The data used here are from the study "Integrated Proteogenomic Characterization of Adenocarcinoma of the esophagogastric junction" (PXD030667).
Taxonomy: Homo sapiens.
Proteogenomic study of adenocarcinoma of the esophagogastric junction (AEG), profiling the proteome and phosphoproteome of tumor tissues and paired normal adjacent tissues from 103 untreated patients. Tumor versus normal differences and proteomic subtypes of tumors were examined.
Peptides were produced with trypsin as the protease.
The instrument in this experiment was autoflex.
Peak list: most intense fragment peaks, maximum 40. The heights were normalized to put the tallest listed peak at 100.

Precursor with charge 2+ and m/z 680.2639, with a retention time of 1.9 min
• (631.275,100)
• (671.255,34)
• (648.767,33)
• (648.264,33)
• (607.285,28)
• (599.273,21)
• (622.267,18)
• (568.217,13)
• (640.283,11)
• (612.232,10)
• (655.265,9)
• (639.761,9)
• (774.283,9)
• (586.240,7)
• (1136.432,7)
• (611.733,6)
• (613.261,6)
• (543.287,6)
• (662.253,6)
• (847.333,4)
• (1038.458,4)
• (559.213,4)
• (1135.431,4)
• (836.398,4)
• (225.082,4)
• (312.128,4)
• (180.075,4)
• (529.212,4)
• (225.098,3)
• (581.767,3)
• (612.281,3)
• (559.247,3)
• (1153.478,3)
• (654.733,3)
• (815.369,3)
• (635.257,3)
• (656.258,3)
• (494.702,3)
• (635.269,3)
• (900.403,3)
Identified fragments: precursor-H3PO4++ = 631.275, precursor-H2O++ = 671.255, precursor-CH4SO++ 13C = 648.767, precursor-CH4SO++ = 648.264, y5 = 607.285, y9++ = 568.217, b6-H3PO4 = 655.265, y6 = 774.283, b5 = 586.240, y10++ = 611.733, y5-CH4SO = 543.287, y9-H2O++ = 559.213, y9 = 1135.431, internal SHS = 312.128, b2 = 225.098, y8-H3PO4 = 900.403
Assignment: HSHSHS[Phospho]PM[Oxidation]STR, 0.98
Modified residues: phosphorylation on S6 and oxidation on M8 | Mass error: -4.0 ppm | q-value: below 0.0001 | Protein's organism: Homo sapiens | Precursor neutral mass: 1358.513 Da | Residues the ladder does not order: H3-H5, P7-R11